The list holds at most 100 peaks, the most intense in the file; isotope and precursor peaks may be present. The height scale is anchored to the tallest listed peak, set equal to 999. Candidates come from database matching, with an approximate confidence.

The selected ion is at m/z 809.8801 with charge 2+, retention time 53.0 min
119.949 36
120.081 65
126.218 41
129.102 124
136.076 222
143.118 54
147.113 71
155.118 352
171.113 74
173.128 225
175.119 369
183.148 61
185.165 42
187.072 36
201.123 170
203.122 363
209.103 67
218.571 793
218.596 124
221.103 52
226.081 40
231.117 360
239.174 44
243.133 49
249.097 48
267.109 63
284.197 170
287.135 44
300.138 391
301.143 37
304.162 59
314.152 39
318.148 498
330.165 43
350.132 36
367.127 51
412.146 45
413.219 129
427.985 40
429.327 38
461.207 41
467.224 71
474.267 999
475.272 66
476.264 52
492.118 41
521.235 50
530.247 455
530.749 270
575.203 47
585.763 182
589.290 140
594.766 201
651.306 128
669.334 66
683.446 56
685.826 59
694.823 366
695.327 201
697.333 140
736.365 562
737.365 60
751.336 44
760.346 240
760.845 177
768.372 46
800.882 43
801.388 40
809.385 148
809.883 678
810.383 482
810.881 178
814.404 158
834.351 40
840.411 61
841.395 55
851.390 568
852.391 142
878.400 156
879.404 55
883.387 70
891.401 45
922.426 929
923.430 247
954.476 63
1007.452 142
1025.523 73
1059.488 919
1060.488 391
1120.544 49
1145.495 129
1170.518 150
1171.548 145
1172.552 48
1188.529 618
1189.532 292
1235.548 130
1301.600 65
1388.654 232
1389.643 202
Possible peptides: {"VMSIEHADFDGIER": "very high, 99%"}
PTMs: none; Chemical formula: C69H107N19O24S; Theoretical neutral mass: 1617.7457 Da; Cleavages seen: 12 of 13; Organism: Drosophila melanogaster; Measured neutral mass: 1617.746 Da; Order not shown by the fragments: G11-I12
Explained peaks: F immonium = 120.081; internal GI-CO = 143.118; internal GI = 171.113; internal SI-CO = 173.128; y1 = 175.119; internal AD = 187.072; internal SI = 201.123; a2 = 203.122; internal HA = 209.103; b2 = 231.117; internal IE = 243.133; internal EH-H2O = 249.097; internal EH = 267.109; y2-NH3 = 287.135; b3-H2O = 300.138; b3-H2O+i = 301.143; y2 = 304.162; b3 = 318.148; internal SIE = 330.165; b4-H2O = 413.219; internal MSIE = 461.207; internal SIEH = 467.224; y4 = 474.267; y4+i = 475.272; y9-H2O(2+) = 521.235; y9(2+) = 530.247; y9(2+)+i = 530.749; y10-H2O(2+) = 585.763; y5 = 589.290; y10(2+) = 594.766; y11(2+) = 651.306; y12-H2O(2+) = 685.826; y12(2+) = 694.823; y12(2+)+i = 695.327; b6 = 697.333; y6 = 736.365; y6+i = 737.365; y13-H2O(2+) = 751.336; y13(2+) = 760.346; y13(2+)+i = 760.845; b7 = 768.372; prec-H2O(2+) = 800.882; prec-H2O(2+)+i = 801.388; prec(2+) = 809.883; prec(2+)+i = 810.383; prec(2+)+2i = 810.881; y7 = 851.390; y7+i = 852.391; b8 = 883.387; y8 = 922.426; y8+i = 923.430; y9 = 1059.488; y9+i = 1060.488; b10 = 1145.495; y10-H2O = 1170.518; y10 = 1188.529; y10+i = 1189.532; y11 = 1301.600; y12 = 1388.654

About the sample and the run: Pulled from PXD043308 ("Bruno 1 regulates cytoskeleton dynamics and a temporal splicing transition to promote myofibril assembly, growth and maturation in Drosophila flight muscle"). Organism of origin: Drosophila melanogaster. The sample: material: flight muscle. The digest was prepared with trypsin. Spectra were acquired by HCD fragmentation; the instrument was Q Exactive HF.